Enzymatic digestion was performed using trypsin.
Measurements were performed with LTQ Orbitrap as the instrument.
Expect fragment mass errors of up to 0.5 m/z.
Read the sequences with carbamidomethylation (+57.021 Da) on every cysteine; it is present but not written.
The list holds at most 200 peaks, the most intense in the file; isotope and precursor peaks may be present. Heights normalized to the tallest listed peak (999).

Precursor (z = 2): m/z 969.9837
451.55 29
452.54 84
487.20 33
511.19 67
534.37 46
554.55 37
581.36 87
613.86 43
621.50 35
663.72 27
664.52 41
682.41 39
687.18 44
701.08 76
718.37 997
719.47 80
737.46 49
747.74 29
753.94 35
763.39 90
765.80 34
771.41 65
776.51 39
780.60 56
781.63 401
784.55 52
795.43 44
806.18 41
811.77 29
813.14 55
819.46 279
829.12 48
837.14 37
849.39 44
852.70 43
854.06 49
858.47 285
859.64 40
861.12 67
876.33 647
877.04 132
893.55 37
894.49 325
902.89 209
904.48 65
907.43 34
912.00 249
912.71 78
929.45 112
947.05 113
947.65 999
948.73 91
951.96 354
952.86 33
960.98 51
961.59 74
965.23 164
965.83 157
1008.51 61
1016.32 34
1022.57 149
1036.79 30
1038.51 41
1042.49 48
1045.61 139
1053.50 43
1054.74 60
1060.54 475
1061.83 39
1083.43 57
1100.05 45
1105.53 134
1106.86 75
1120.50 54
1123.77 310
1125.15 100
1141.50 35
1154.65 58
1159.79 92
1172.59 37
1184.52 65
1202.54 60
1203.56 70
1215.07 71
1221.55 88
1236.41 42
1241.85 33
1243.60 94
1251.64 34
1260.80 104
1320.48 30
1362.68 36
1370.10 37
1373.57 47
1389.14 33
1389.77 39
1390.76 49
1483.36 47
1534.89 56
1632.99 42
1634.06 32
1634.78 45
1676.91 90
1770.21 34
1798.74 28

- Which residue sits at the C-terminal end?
  Lysine (K).

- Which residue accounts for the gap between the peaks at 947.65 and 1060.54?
  The distance between the peaks is 112.89, which fits the residue mass of leucine or isoleucine (L/I), 113.08.

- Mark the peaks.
  b5-H3PO4 (452.54), y4 (534.37), b6-H3PO4 (581.36), y5 (621.50), b7-H3PO4 (682.41), y6 (718.37), y6 M+1 (719.47), b7-NH3 (763.39), b8-H3PO4 (781.63), y7 (819.46), y8-H2O (858.47), y8-H2O M+1 (859.64), y8 (876.33), b9-H3PO4 (894.49), y9-H2O (929.45), y9 (947.65), y9 M+1 (948.73), b10-H3PO4 (965.83), b11-H3PO4 (1022.57), y10-H2O (1042.49), b10-H2O (1045.61), y10 (1060.54), b11 (1120.50), b12-H3PO4 (1123.77), y11 (1159.79), b12-H2O (1203.56), b12 (1221.55), y12-NH3 (1243.60), y12 (1260.80), y13 (1389.77), b16-H3PO4 (1534.89), b16 (1632.99), b16 M+1 (1634.06)

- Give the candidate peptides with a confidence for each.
  VS[Phospho]LGLETVLAGTPSNICK
Estimated confidence: 0.95

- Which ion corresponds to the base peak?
  Ion: y9. m/z: 947.65. Corresponds to the last 9 residues (AGTPSNICK), charge 1+.

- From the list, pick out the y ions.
  y4, y5, y6, y7, y8, y9, y10, y11, y12 and y13.

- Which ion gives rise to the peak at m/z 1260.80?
  The annotation at m/z 1260.80 is y12, which stands for the last 12 residues (TVLAGTPSNICK), charge 1+.

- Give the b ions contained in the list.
  b11, b12 and b16.